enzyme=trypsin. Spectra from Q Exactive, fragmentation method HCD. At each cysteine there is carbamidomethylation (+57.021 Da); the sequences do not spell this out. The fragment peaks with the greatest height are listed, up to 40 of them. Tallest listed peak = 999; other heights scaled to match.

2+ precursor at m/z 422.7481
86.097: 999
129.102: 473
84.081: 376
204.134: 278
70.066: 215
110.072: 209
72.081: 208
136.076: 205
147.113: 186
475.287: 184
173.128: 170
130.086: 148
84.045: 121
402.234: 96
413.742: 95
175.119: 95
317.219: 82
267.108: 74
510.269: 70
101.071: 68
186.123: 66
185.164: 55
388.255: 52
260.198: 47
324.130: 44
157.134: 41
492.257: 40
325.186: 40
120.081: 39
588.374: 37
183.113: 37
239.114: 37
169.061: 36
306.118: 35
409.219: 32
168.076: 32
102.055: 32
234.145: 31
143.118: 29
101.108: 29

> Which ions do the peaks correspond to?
{"y1": 147.113, "y2": 204.134, "y3": 317.219, "y4": 388.255, "y5": 475.287, "y6": 588.374, "y1-H2O": 129.102, "y1-NH3": 130.086, "y2-H2O": 186.123, "b2-H2O": 168.076, "b2-NH3": 169.061, "b3-H2O": 239.114, "b6-H2O": 510.269, "a1": 101.071, "p-H2O^2": 413.742, "immonium Q-NH3": 84.045, "immonium K-NH3": 84.081, "immonium L/I": 86.097, "immonium K": 101.108}

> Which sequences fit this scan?
#1 QGALSALGK (99%)

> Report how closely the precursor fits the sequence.
Calculated m/z: 422.7480; error: +0.3 ppm.

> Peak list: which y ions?
y1, y2, y3, y4, y5 and y6.

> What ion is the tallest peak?
What appears at m/z 86.097 is immonium L/I, namely the immonium ion of leucine or isoleucine.